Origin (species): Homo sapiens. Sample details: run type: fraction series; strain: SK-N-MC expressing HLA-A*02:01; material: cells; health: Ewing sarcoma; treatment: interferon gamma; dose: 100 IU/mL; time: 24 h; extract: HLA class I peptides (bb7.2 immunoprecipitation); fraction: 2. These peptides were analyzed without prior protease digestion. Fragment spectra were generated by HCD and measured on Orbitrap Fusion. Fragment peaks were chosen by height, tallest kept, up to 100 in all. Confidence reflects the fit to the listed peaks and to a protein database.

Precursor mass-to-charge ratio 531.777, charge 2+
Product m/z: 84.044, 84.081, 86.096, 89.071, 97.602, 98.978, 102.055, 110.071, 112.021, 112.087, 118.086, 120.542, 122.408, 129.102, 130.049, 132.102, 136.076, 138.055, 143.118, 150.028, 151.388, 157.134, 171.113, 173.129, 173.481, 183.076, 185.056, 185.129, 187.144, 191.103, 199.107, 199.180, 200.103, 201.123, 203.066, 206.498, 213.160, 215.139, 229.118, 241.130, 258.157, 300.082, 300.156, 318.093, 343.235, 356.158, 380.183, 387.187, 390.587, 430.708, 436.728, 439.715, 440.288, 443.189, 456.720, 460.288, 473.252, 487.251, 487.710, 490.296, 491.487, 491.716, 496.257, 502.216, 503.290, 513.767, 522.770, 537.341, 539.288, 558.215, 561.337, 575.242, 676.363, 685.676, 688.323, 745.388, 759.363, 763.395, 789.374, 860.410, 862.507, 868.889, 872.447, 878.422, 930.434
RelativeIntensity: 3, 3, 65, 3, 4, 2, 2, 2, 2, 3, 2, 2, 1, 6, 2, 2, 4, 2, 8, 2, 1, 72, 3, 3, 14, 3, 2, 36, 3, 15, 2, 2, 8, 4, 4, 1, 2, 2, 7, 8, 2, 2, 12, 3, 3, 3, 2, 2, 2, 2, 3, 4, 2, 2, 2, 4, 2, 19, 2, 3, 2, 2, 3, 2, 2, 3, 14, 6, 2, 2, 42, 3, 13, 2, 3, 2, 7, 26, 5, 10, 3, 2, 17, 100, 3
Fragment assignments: 878.422 = y(8); 157.134 = a(2); 86.096 = imm. L/I; 561.337 = y(5); 185.129 = b(2); 763.395 = y(7); 487.251 = b(9)++; 872.447 = b(8); 191.103 = y(2); 522.770 = prec-H2O++; 676.363 = y(6); 300.156 = b(3); 860.410 = y(8)-H2O; 759.363 = b(7); 229.118 = internal LD; 460.288 = y(4); 439.715 = y(8)++; 203.066 = internal DS; 201.123 = internal LD-CO; 496.257 = y(9)++; 318.093 = internal DSD; 187.144 = internal IT-CO; 112.087 = imm. R-NH3; 436.728 = b(8)++; 430.708 = y(8)-H2O++; 185.056 = internal DS-H2O; 215.139 = internal IT; 300.082 = internal DSD-H2O; 502.216 = b(5); 745.388 = y(7)-H2O; 258.157 = internal TR; 387.187 = b(4); 380.183 = b(7)++
First choice: ALDSDTRITA (confident)
Calculated mass: 1061.5353 Da
Intensity explained: 76%
From protein: KAT8 regulatory NSL complex subunit 1 (KANSL1, Q7Z3B3)
Position in protein: 277-286
Organism: Homo sapiens
Observed mass: 1061.539 Da
Order not shown by the fragments: none